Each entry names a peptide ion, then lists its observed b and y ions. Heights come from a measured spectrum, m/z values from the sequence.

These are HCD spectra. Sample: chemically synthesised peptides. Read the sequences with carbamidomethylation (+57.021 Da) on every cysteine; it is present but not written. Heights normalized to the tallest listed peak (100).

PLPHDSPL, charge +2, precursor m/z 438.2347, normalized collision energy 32
132.102 [4] "y1"
211.144 [27] "b2"
223.132 [4] "b4²⁺"
229.155 [100] "y2"
280.645 [20] "b5²⁺"
316.187 [9] "y3"
324.161 [26] "b6²⁺"
372.687 [5] "b7²⁺"
445.256 [6] "b4"
560.283 [6] "b5"
568.273 [11] "y5"
647.315 [35] "b6"
665.325 [40] "y6"
778.409 [6] "y7"

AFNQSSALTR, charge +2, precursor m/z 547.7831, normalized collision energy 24
175.119 [8] "y1"
219.113 [47] "b2"
276.167 [17] "y2"
333.156 [20] "b3"
381.709 [4] "y7²⁺"
389.251 [13] "y3"
438.730 [89] "y8²⁺"
460.288 [15] "y4"
461.214 [16] "b4"
512.265 [19] "y9²⁺"
547.320 [57] "y5"
548.246 [8] "b5"
634.352 [100] "y6"
635.278 [1] "b6"
706.315 [2] "b7"
762.410 [41] "y7"
819.400 [2] "b8"
876.453 [71] "y8"

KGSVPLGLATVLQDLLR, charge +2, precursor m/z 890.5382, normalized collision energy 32
175.119 [15] "y1"
186.124 [6] "b2"
273.156 [5] "b3"
288.203 [2] "y2"
372.224 [33] "b4"
401.287 [14] "y3"
516.314 [3] "y4"
582.361 [4] "b6"
639.382 [2] "b7"
644.373 [3] "y5"
704.930 [8] "y13²⁺"
752.466 [4] "b8"
757.457 [10] "y6"
856.525 [5] "y7"
957.573 [12] "y8"
1023.620 [3] "b11"
1028.610 [22] "y9"
1141.694 [9] "y10"
1198.715 [23] "y11"
1311.799 [10] "y12"
1379.789 [4] "b14"
1408.852 [100] "y13"
1651.974 [6] "y16"

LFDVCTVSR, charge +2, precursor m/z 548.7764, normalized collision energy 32
175.119 [4] "y1"
261.160 [17] "b2"
262.151 [5] "y2"
311.652 [2] "y5²⁺"
376.187 [29] "b3"
462.267 [14] "y4"
492.234 [1] "y8²⁺"
622.298 [49] "y5"
721.366 [32] "y6"
836.393 [100] "y7"
983.461 [20] "y8"

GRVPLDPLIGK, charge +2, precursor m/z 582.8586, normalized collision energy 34
147.113 [8] "y1"
204.134 [35] "y2"
214.130 [4] "b2"
313.198 [3] "b3"
317.218 [20] "y3"
319.685 [3] "b6²⁺"
368.211 [11] "b7²⁺"
424.753 [5] "b8²⁺"
426.763 [1] "y8²⁺"
430.302 [2] "y4"
523.335 [3] "b5"
527.355 [29] "y5"
638.362 [100] "b6"
735.415 [9] "b7"
848.499 [42] "b8"
852.519 [3] "y8"
961.583 [13] "b9"
1018.604 [4] "b10"

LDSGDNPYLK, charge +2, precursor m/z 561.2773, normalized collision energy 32
147.113 [25] "y1"
229.118 [60] "b2"
260.197 [17] "y2"
316.150 [3] "b3"
423.260 [6] "y3"
520.313 [66] "y4"
602.242 [2] "b6"
634.356 [31] "y5"
749.383 [12] "y6"
806.404 [30] "y7"
862.358 [5] "b8"
893.436 [100] "y8"
1008.463 [66] "y9"

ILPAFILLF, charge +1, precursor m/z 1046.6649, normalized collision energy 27
227.175 [5] "b2"
279.170 [2] "y2"
324.228 [2] "b3"
395.265 [5] "b4"
542.334 [80] "b5"
655.418 [100] "b6"
768.502 [48] "b7"
820.497 [11] "y7"
881.586 [9] "b8"